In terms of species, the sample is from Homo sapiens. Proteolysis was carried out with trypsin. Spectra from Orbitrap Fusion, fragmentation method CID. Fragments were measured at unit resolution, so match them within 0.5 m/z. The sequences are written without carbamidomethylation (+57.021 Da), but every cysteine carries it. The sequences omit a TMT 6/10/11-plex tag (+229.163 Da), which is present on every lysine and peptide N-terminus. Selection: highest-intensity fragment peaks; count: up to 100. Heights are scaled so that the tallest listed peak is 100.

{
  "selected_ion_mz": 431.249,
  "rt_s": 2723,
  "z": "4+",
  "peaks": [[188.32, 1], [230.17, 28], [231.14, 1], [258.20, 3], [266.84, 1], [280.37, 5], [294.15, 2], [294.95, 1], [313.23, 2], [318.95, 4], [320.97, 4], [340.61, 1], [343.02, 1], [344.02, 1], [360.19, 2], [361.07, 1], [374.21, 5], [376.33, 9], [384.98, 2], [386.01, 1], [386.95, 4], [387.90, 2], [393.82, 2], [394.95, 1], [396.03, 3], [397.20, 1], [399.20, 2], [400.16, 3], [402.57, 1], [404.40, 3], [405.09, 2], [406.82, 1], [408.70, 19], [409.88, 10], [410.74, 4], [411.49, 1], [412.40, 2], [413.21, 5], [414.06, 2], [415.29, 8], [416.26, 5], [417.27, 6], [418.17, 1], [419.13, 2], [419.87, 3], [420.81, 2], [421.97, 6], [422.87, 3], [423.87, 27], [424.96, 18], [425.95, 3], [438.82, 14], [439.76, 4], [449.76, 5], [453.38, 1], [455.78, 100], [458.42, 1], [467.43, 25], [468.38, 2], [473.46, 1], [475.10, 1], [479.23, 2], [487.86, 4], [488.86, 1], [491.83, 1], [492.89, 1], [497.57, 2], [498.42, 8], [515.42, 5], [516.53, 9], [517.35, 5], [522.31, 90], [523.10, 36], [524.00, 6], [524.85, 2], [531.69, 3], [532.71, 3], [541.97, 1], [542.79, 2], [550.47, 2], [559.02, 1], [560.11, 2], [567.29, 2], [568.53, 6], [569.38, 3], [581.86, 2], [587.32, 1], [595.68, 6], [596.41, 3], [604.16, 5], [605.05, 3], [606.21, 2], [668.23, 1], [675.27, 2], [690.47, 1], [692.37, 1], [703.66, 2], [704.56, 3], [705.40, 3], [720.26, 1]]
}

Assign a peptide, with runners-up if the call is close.
* KCEGPCRK | 98%

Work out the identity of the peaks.
376.33 [y1]; 423.87 [y5 2+]; 438.82 [b3 2+]; 467.43 [b4 2+]

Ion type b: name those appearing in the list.
b3 and b4.

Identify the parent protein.
Epidermal growth factor receptor (EGFR, P00533), residues 328 to 335.

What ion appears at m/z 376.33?
Peak m/z 376.33 -> y1: the last residue (K), charge 1+.

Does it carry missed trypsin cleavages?
Cleavage did not occur after K1 and R7; the total is 2.